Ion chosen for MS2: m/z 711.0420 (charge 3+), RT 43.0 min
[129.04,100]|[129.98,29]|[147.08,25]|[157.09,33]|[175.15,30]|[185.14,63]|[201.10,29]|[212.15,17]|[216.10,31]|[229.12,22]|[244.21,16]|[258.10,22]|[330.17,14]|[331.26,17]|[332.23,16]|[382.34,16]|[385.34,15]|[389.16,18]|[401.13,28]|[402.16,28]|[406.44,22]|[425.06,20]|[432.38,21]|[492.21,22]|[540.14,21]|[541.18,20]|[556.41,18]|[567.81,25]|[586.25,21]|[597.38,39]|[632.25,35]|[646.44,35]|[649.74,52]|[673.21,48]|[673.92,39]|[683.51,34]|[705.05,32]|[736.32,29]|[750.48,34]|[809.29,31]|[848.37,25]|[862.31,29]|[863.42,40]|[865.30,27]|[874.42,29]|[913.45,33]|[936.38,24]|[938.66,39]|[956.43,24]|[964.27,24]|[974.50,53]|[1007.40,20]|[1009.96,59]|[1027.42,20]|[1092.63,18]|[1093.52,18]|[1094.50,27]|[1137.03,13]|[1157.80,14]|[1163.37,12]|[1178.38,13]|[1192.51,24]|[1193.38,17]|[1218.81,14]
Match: LAAEEAKEALLKQSQDQMK - high
Formula: C90H155N25O32S
Monoisotopic mass: 2130.0991 Da
Error: +2.4 ppm
Backbone bonds with an ion: 9 of 18
Neutral mass: 2130.104 Da
Stretches of unproven order: A6-A9, L10-Q13, S14-D16, Q17-M18
Fragment ions: 129.04 is y1-18, 147.08 is y1, 157.09 is a2, 185.14 is b2, 385.34 is b4, 389.16 is y3-17, 406.44 is y3, 540.14 is y14^3+, 649.74 is y17^3+, 705.05 is precursor-18^3+, 736.32 is y6, 809.29 is y14^2+, 863.42 is b16^2+, 874.42 is y15^2+, 913.45 is b9, 938.66 is y16^2+, 1009.96 is y18^2+, 1218.81 is y10

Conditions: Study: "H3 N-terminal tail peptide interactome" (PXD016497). The specimen is from Xenopus laevis. Proteins were proteolysed with trypsin. Instrument used: Orbitrap Fusion. Fragmentation used: HCD. MS2 resolution: low (0.5 m/z tolerance).